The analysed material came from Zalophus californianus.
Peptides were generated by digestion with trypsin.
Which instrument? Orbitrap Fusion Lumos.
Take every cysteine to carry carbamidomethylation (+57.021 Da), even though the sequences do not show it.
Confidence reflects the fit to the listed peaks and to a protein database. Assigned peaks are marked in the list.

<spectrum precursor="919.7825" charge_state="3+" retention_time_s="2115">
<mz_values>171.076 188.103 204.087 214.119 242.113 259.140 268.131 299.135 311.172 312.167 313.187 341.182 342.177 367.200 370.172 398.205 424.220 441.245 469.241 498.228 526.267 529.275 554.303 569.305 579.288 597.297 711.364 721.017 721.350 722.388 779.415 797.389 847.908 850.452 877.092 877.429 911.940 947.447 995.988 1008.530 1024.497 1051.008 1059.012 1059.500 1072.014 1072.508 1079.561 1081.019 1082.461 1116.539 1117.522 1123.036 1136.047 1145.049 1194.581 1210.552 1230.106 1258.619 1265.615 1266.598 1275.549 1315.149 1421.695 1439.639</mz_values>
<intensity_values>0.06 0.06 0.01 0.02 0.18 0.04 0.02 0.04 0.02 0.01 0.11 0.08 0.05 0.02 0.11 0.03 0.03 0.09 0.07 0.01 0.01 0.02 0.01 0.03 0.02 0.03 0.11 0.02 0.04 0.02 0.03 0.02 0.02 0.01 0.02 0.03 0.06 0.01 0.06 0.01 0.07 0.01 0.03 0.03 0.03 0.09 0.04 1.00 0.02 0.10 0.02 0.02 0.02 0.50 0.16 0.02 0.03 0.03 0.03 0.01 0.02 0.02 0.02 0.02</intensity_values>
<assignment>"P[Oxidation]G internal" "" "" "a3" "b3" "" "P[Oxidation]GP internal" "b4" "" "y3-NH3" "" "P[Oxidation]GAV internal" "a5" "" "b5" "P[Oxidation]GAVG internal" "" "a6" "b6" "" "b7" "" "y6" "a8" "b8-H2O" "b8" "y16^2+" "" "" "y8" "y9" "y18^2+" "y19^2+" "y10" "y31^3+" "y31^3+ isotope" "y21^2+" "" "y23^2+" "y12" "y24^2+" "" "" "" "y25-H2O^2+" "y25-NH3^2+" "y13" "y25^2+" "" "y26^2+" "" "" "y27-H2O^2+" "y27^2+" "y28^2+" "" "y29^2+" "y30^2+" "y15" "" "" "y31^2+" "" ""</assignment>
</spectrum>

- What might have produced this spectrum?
  1. GAP[Oxidation]GAVGAP[Oxidation]GPAGATGDRGEAGTAGPAGPAGPR	probable